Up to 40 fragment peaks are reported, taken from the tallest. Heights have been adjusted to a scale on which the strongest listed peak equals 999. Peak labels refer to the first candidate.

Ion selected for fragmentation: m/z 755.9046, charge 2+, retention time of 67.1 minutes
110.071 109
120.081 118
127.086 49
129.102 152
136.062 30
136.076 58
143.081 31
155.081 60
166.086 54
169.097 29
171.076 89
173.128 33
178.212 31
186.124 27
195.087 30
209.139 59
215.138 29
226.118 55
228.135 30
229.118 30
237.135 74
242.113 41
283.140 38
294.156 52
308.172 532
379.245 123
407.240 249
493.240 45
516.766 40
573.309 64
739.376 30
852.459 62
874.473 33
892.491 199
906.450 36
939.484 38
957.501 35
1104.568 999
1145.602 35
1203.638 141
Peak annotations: imm(H) = 110.07 | imm(F) = 120.08 | y1 = 166.09 | GH internal = 195.09 | HV-CO internal = 209.14 | HV internal = 237.14 | GHV internal = 294.16 | b3 = 308.17 | a4 = 379.25 | b4 = 407.24 | b9^2+ = 516.77 | b10^2+ = 573.31 | PDQREI internal = 739.38 | y7-H2O = 874.47 | y7 = 892.49 | y9 = 1104.57 | b10 = 1145.60 | y10 = 1203.64
First choice: IGHVPDQREIISF
Certainty: secure, 99%
Modifications: none
Precursor mass error: +0.4 ppm
Intensity explained: 74%
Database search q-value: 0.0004
From protein: Phosphoenolpyruvate carboxykinase [GTP], mitochondrial (PCK2, Q16822)
Location: 237-249
Taxon: Homo sapiens
Order not shown by the fragments: I1-H3, P5-D6, Q7-E9, I11-S12

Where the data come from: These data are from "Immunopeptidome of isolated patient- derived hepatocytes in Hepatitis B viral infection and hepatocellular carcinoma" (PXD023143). Source organism: Homo sapiens. Recorded for this sample: extract: HLA-I bound peptides (immunoprecipitation). Protease: none. Instrument used: Orbitrap Fusion Lumos. Fragmentation used: HCD.